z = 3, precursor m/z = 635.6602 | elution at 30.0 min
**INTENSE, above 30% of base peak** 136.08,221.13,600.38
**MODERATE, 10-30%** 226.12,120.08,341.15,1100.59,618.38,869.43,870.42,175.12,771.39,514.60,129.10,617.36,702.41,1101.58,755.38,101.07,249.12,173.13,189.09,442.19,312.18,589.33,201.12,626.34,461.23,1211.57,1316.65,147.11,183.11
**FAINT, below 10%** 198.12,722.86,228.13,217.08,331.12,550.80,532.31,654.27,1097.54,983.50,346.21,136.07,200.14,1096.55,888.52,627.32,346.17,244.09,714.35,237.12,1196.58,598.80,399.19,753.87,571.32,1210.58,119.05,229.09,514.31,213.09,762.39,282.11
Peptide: VTYPQDTPDSVIKDAQK
ID confidence: high, 99%
Elemental formula: C83H133N21O30
Calculated monoisotopic mass: 1903.9527 Da
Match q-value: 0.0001
Source protein: Uncharacterized protein (AFUA_1G07500, Q4WJ24)
Protein positions: 22-38
Precursor neutral mass: 1903.959 Da
Peptide ends: one end was not made by the enzyme
Order not shown by the fragments: V1-T2, Q5-T7, P8-D9, S10-V11, A15-Q16
Interpreted peaks:
* 101.07 = immonium Q
* 129.10 = y1-H2O
* 136.08 = immonium Y
* 147.11 = y1
* 173.13 = a2
* 183.11 = b2-H2O
* 201.12 = b2
* 341.15 = int. PQD
* 346.17 = b3-H2O
* 346.21 = y3
* 399.19 = int. PDSV
* 442.19 = int. PQDT
* 461.23 = b4
* 514.60 = y14+++
* 550.80 = y10++
* 571.32 = y5-H2O
* 589.33 = y5
* 654.27 = int. PQDTPD
* 702.41 = y6
* 714.35 = b13-NH3++
* 722.86 = b13++
* 762.39 = y14-H2O++
* 771.39 = y14++
* 888.52 = y8
* 1100.59 = y10
* 1316.65 = b12

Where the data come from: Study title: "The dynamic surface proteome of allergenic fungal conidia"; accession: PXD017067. Protease: trypsin. MS/MS acquired on Q Exactive.